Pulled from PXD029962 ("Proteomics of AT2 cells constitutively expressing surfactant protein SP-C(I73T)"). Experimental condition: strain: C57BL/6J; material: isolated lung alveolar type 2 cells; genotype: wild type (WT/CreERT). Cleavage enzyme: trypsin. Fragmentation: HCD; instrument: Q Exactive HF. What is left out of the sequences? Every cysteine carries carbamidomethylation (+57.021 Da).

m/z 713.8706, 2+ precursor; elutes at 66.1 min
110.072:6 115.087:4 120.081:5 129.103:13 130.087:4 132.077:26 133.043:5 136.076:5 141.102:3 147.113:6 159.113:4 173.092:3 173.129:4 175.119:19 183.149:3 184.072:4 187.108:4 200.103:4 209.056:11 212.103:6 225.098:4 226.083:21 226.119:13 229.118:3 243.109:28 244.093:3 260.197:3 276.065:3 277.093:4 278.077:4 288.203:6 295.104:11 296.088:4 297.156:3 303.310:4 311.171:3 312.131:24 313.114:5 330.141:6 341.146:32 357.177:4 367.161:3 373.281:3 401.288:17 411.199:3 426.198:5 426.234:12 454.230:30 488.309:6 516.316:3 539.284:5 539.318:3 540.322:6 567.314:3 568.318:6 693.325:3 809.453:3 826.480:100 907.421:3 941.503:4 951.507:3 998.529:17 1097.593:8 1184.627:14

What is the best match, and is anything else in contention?
NQSVGDPNVDLIR, 0.99

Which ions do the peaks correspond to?
159.113,int SV-CO
175.119,y1
187.108,int SV
212.103,int PN
225.098,b2-H2O
226.083,b2-NH3
229.118,int DL
243.109,b2
288.203,y2
311.171,int PNV
312.131,b3-H2O
313.114,b3-NH3
330.141,b3
401.288,y3
411.199,b4-H2O
426.198,int DPNV
516.316,y4
539.284,int PNVDL
809.453,y7-NH3
826.480,y7
941.503,y8
998.529,y9
1097.593,y10
1184.627,y11

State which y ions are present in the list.
y1, y2, y3, y4, y7, y8, y9, y10 and y11.

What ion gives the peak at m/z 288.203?
The ion observed at m/z 288.203 is y2. It represents the last 2 residues (IR), charge 1+.

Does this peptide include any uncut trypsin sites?
No.